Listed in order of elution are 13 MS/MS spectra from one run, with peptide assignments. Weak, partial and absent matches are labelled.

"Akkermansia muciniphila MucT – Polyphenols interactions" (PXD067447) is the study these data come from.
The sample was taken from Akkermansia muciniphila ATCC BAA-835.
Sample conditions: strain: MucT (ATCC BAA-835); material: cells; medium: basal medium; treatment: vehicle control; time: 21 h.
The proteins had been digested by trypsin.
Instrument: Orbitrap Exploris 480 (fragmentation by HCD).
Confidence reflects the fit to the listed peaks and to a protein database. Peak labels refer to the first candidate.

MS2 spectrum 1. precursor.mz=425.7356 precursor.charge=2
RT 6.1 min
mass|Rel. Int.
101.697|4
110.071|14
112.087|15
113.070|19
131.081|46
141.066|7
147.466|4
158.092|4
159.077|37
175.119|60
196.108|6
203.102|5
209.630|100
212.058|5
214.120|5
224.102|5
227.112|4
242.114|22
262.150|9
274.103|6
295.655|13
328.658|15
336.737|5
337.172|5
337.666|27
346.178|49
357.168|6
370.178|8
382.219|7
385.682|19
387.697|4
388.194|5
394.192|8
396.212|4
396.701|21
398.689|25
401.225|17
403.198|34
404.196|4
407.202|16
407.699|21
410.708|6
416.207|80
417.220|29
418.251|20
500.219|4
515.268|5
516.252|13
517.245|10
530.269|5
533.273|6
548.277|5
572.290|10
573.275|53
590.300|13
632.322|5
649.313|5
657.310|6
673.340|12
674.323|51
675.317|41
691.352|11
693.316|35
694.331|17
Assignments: none
Suggested sequence: unknown

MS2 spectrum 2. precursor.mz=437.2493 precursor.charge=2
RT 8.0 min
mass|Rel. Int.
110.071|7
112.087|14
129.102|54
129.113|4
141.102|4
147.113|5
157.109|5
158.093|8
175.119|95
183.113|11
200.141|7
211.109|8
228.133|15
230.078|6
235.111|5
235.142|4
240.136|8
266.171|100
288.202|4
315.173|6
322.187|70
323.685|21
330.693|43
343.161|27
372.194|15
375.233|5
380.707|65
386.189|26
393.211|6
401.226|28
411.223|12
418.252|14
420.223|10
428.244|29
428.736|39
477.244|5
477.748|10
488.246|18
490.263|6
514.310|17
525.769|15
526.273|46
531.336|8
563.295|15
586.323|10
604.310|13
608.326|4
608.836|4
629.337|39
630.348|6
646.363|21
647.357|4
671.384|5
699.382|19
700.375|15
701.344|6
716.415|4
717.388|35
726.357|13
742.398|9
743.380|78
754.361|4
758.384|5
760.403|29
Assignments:
112.087,imm R-NH3
129.113,imm R
157.109,y1-H2O
158.093,y1-NH3
175.119,y1
200.141,a2
211.109,b2-NH3
228.133,b2
230.078,internal ND
266.171,y4(2+)
315.173,y5-NH3(2+)
323.685,y5(2+)
343.161,b3
372.194,y6-NH3(2+)
380.707,y6(2+)
401.226,y3-NH3
418.252,y3
428.244,precursor-H2O(2+)
428.736,precursor-NH3(2+)
514.310,y4-NH3
531.336,y4
629.337,y5-NH3
646.363,y5
671.384,a6
699.382,b6
742.398,y6-H2O
743.380,y6-NH3
760.403,y6
Suggested sequence: INDISRR
Reliability: favoured, 80%
Close rivals: something unlisted (outside chance, 20%)

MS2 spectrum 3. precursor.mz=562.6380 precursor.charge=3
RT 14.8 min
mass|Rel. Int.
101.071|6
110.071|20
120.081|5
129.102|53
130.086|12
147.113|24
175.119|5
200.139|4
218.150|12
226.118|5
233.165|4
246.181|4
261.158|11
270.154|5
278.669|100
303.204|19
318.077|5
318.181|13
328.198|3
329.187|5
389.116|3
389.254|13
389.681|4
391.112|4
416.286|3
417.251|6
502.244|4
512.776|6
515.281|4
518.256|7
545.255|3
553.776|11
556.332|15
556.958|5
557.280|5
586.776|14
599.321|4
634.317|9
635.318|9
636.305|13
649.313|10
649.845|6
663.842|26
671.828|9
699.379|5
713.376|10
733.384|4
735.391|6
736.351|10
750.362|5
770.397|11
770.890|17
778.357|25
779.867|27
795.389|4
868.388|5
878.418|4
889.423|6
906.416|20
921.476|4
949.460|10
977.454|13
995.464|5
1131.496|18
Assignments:
101.071,imm Q
120.081,imm F
129.102,y1-H2O
130.086,y1-NH3
147.113,y1
200.139,y2-H2O
218.150,y2
318.181,b2
328.198,y3-H2O
329.187,y3-NH3
556.958,precursor-NH3(3+)
599.321,y10-NH3(2+)
770.397,b13(2+)
Suggested sequence: K(ac)FPGITLEWEPQAK
Reliability: outside chance, 35%
Close rivals: something unlisted (favoured, 65%)

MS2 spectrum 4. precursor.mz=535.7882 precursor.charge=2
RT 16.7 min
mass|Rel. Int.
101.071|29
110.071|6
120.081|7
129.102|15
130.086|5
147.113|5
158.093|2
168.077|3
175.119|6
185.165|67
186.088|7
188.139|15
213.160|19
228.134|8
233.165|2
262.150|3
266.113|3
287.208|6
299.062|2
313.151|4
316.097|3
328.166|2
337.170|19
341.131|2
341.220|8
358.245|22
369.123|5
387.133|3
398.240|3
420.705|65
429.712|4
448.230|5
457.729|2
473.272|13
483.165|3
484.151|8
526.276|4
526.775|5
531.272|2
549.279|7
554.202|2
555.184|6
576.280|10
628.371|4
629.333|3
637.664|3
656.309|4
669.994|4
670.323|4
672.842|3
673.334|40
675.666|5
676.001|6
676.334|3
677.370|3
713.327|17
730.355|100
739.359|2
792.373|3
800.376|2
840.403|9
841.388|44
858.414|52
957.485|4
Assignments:
101.071,imm Q
158.093,y1-NH3
175.119,y1
185.165,a2
213.160,b2
228.134,internal VQ
341.220,b3
420.705,y8-H2O(2+)
429.712,y8(2+)
713.327,y7-NH3
730.355,y7
840.403,y8-H2O
841.388,y8-NH3
858.414,y8
957.485,y9
Suggested sequence: LVQPDGSAQR
Reliability: outside chance, 30%
Close rivals: something unlisted (favoured, 70%)

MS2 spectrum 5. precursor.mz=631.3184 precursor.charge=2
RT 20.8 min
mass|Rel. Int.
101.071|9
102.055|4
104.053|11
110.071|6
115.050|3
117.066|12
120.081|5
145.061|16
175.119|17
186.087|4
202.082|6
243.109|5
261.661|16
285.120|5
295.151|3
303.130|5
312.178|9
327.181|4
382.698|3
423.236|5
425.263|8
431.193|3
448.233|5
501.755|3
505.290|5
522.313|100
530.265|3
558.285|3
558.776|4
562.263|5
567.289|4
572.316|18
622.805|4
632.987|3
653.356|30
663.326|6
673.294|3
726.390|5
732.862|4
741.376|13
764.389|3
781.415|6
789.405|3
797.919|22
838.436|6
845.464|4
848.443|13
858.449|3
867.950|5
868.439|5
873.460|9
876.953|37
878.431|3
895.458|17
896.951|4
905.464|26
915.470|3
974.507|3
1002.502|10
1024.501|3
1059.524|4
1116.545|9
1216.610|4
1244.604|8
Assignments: none
Suggested sequence: none found

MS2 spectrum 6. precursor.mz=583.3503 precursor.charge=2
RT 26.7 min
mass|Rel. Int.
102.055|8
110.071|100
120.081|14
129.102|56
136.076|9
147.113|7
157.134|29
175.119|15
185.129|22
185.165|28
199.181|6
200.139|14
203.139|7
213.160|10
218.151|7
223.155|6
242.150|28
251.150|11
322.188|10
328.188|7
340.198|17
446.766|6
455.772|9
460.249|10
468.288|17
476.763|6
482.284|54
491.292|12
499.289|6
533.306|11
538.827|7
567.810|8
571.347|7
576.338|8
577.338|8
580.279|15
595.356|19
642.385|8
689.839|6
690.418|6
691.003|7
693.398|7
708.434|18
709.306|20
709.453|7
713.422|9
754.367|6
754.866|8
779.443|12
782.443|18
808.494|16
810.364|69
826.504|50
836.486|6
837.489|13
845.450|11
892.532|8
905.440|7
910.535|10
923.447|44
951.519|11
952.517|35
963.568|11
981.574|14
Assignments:
157.134,a2
175.119,y1
185.129,b2
446.766,y8-H2O(2+)
455.772,y8(2+)
482.284,y9-H2O(2+)
491.292,y9(2+)
499.289,y4-NH3
538.827,y10-H2O(2+)
595.356,y5-H2O
892.532,y8-H2O
910.535,y8
963.568,y9-H2O
981.574,y9
Suggested sequence: ALAPSIPDILR
Reliability: outside chance, 30%
Close rivals: something unlisted (favoured, 70%)
Probable co-eluting peptide: VLDFLTKEAK [z=2] - y1 147.113, b2 213.160, y2 218.151, b3 328.188, y5 576.338, y7 836.486, y8 951.519

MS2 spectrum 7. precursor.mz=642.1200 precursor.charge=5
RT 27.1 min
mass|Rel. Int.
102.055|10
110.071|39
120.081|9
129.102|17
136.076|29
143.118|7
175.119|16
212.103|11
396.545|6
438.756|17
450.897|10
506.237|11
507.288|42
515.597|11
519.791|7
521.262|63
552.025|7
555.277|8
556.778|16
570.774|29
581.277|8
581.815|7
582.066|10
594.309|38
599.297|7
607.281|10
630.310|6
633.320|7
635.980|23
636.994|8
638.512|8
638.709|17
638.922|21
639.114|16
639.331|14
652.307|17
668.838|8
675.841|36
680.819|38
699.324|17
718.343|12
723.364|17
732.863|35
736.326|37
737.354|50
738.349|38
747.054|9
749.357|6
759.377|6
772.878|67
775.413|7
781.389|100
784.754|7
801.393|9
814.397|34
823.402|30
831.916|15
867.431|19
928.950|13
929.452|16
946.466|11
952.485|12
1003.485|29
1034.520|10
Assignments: none
Suggested sequence: unassigned

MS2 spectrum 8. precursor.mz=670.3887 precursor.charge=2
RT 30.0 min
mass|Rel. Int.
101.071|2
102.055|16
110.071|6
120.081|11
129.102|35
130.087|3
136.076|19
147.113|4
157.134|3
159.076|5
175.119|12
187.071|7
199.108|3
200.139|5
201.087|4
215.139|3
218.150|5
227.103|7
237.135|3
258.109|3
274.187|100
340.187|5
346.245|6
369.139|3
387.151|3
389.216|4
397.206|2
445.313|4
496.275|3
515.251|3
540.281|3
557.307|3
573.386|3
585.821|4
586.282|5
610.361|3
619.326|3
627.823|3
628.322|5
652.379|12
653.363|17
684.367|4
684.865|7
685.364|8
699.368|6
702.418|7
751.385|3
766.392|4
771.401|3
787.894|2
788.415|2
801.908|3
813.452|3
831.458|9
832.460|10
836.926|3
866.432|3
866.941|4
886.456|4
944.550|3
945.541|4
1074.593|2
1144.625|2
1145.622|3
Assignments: none
Suggested sequence: no confident match
A peptide near this m/z would explain some peaks: DAAKEALKSNPELYAEIEEQVKAK [z=4] - y1 147.113, b2 187.071, y2 218.150, b3 258.109, y3 346.245, y4 445.313, b6 586.282, b7 699.368, y6 702.418, y7 831.458, y10 1144.625

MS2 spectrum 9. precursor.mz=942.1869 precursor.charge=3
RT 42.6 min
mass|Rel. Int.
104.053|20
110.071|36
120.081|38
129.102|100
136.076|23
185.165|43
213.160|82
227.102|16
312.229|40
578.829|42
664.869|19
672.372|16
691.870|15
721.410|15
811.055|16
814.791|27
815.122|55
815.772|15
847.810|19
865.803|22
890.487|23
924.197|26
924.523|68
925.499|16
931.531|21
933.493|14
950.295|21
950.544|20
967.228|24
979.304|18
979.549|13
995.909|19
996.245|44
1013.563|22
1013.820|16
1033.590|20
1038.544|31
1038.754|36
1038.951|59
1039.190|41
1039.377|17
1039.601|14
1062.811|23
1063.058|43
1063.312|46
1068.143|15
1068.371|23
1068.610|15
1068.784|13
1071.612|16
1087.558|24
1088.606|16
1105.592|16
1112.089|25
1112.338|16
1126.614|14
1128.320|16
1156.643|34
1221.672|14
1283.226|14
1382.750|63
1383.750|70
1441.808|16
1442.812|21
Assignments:
104.053,imm M
129.102,y1-H2O
185.165,a2
213.160,b2
312.229,b3
664.869,y13(2+)
721.410,y14(2+)
1039.601,y10-H2O
1105.592,y22(2+)
1383.750,b13
1441.808,y14
1442.812,y14 iso1
Suggested sequence: VIVM(ox)RGK(ac)AQAEAALEAARAEAEGLALK
Reliability: uncertain, 55%
Close rivals: something unlisted (uncertain, 45%)

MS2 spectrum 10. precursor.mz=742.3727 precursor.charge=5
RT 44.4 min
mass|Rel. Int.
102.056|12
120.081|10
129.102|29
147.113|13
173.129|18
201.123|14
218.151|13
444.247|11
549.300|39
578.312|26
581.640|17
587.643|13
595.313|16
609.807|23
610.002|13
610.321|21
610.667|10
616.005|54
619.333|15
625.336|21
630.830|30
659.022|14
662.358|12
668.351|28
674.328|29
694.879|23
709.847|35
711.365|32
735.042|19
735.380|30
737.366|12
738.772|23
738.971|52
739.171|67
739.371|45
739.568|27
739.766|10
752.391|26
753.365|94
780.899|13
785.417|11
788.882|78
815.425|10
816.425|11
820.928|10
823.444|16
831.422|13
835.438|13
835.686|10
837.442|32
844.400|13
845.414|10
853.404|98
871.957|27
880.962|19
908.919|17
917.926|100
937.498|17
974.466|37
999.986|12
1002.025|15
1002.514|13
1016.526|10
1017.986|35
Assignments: none
Suggested sequence: unidentified

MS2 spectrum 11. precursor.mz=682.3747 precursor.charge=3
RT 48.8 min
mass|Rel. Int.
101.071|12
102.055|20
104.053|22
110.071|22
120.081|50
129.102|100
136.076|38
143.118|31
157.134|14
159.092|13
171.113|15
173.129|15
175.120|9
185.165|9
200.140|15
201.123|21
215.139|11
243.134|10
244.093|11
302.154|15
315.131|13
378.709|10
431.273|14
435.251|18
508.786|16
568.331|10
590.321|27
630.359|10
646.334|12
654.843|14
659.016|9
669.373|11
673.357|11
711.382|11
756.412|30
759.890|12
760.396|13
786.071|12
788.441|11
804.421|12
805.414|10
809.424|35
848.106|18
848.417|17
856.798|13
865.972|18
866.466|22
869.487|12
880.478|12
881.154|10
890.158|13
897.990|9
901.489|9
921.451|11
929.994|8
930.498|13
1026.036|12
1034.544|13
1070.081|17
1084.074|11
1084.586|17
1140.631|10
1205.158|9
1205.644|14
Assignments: none
Suggested sequence: no reliable match

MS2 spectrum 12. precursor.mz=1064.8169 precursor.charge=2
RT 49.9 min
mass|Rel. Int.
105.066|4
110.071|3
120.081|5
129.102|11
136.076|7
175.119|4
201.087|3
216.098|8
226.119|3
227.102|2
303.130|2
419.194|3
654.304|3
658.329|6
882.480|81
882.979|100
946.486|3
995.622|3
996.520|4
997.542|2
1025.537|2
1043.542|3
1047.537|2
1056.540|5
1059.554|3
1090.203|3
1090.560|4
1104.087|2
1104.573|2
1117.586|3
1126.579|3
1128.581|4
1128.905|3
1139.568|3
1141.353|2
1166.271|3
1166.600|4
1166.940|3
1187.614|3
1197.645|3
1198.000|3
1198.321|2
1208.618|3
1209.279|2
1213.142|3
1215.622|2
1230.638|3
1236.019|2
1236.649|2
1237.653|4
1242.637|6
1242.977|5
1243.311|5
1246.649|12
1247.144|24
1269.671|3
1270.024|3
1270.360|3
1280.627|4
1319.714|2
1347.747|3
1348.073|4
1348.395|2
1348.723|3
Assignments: none
Suggested sequence: not identified

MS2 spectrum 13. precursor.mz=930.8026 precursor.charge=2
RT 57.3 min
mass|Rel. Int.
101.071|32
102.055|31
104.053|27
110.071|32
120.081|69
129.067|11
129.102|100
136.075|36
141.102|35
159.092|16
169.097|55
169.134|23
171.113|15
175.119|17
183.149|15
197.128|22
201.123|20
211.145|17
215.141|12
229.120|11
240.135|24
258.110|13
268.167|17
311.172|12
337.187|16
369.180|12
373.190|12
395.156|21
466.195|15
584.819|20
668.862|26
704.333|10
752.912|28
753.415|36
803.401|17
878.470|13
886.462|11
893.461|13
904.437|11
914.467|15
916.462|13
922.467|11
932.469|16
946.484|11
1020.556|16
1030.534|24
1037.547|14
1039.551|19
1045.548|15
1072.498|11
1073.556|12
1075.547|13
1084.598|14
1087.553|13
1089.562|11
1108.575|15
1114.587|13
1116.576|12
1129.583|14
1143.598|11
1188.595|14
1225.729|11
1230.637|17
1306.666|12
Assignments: none
Suggested sequence: unassigned